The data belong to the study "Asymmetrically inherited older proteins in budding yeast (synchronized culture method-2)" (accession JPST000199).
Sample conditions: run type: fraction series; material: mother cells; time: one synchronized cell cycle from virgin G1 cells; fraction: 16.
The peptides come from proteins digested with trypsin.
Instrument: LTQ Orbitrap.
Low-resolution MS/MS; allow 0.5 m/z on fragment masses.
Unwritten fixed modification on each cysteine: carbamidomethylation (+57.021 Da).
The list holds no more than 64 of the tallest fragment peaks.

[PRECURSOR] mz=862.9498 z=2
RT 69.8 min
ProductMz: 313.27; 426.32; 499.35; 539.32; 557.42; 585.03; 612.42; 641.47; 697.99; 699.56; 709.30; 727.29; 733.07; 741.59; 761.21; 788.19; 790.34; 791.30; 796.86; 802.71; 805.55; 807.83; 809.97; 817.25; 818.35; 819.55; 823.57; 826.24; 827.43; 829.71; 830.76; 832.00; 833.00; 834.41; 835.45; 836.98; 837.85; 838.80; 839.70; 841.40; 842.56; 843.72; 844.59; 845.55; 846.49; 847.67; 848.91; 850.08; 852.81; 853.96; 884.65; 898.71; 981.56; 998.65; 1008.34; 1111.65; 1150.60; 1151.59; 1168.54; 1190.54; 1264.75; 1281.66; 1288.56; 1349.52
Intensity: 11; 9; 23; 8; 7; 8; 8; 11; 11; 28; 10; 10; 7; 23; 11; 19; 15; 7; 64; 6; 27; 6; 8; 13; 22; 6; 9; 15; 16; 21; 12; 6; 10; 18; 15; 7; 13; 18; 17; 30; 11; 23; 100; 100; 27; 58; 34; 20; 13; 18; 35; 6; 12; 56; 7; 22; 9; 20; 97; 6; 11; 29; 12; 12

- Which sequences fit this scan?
  DQSLLGLNGQSISQHK (99%)

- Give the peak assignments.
  313.27 = b3-H2O, 426.32 = b4-H2O, 499.35 = y4, 539.32 = b5-H2O, 557.42 = b5, 585.03 = y11++, 612.42 = y5, 641.47 = y12++, 697.99 = y13++, 699.56 = y6 or a7, 727.29 = b7, 741.59 = y14++, 805.55 = y15++, 823.57 = b8-H2O, 827.43 = y7, 841.40 = b8, 842.56 = b8 isotope, 853.96 = parent-H2O++, 884.65 = y8, 898.71 = b9, 981.56 = y9-NH3, 998.65 = y9, 1008.34 = b10-H2O, 1111.65 = y10, 1150.60 = y11-H2O, 1151.59 = y11-NH3, 1168.54 = y11, 1264.75 = y12-NH3, 1281.66 = y12

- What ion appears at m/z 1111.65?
  The ion y10 gives the peak at m/z 1111.65; it corresponds to the last 10 residues (LNGQSISQHK), charge 1+.

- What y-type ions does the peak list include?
  y4, y5, y7, y8, y9, y10, y11, y12, y13, y14 and y15.

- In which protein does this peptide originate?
  Mannan polymerase complexes subunit MNN9 (MNN9, P39107), residues 36 to 51.

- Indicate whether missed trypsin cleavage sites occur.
  No.